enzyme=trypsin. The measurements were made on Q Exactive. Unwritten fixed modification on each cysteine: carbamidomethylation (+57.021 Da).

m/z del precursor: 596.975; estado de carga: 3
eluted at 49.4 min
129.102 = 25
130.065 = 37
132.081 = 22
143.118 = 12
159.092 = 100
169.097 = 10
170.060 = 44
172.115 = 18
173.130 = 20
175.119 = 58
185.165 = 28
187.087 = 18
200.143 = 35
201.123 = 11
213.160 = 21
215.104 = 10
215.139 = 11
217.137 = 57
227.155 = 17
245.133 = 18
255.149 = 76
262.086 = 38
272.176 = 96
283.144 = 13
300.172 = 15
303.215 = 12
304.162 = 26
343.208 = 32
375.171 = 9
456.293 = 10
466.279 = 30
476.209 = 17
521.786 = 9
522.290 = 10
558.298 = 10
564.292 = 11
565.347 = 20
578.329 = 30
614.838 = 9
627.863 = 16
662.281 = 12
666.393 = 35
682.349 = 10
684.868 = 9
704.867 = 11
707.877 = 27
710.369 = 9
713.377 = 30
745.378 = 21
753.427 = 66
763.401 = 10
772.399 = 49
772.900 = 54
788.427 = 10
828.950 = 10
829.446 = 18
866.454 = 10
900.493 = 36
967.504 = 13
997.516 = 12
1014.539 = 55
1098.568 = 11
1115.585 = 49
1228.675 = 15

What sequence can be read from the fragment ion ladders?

The precursor's neutral mass is 1787.903 Da, given m/z 596.975 and charge 3+.

y series, read from the C-terminus, starting from water plus a proton (19.018):
y1 175.119: +156.101 = R
y2 303.215: +128.096 = K
y3 466.279: +163.064 = Y
y4 565.347: +99.068 = V
y5 666.393: +101.046 = T
y6 753.427: +87.034 = S
y7 900.493: +147.066 = F
y8 1014.539: +114.046 = N
y9 1115.585: +101.046 = T
y10 1228.675: +113.090 = L/I
Step from the last y ion to MH+: 560.24 = a stretch of undetermined residues

From these steps alone: {560.24}LTNFSTVYKR. L = Leu or Ile.

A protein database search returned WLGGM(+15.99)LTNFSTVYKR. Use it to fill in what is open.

WLGGM(+15.99) weighs 560.242, for the gap of 560.24.
Calculated mass 1787.903 Da; observed 1787.903 Da.

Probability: 99%
Fragment ions: 175.119 [y1], 303.215 [y2], 466.279 [y3], 565.347 [y4], 666.393 [y5], 753.427 [y6], 900.493 [y7], 1014.539 [y8], 1115.585 [y9], 558.298 [y9(2+)], 1228.675 [y10], 614.838 [y10(2+)], 745.378 [y13(2+)], 300.172 [b2], 997.516 [y8-17], 1098.568 [y9-17], 713.377 [y13-64(2+)], 272.176 [a2], 262.086 [GGM(+15.99) internal], 375.171 [LGGM(+15.99) internal], 159.092 [Imm-W]